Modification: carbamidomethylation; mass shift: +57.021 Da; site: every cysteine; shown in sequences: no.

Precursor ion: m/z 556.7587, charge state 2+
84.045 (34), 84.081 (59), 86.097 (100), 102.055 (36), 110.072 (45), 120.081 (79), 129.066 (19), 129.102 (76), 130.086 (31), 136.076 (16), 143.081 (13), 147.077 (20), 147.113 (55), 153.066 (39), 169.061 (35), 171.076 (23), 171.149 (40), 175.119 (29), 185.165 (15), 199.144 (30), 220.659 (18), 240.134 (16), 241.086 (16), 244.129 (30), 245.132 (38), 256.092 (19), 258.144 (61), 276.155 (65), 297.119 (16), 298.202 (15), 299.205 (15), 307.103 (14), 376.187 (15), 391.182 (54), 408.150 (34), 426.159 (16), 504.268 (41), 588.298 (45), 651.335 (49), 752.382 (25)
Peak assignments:
147.113  y1 +K
276.155  y2 +E
391.182  y3 +D
504.268  y4 +L
651.335  y5 +F
752.382  y6 +T
129.102  y1-H2O
130.086  y1-NH3
258.144  y2-H2O
169.061  b2-H2O
256.092  b3-H2O
102.055  a1
376.187  int(FLD)
84.045  imm. E-H2O
84.081  imm. K-NH3
86.097  imm. L/I
120.081  imm. F
Interpretation: EGSSTFLDEK, probability 99%
Calculated mass: 1111.5033 Da; Explained intensity: 60%; Backbone bonds with an ion: 6 of 9; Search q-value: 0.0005; Taxon: Plasmodium falciparum; Order not shown by the fragments: E1-S4

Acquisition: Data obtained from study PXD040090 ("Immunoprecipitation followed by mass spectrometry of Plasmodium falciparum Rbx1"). Taxon: Plasmodium falciparum 3D7. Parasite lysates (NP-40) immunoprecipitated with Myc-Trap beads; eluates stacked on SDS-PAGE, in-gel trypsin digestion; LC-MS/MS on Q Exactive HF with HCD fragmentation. The proteins underwent trypsin digestion. Fragmentation by HCD; spectra measured on Q Exactive HF.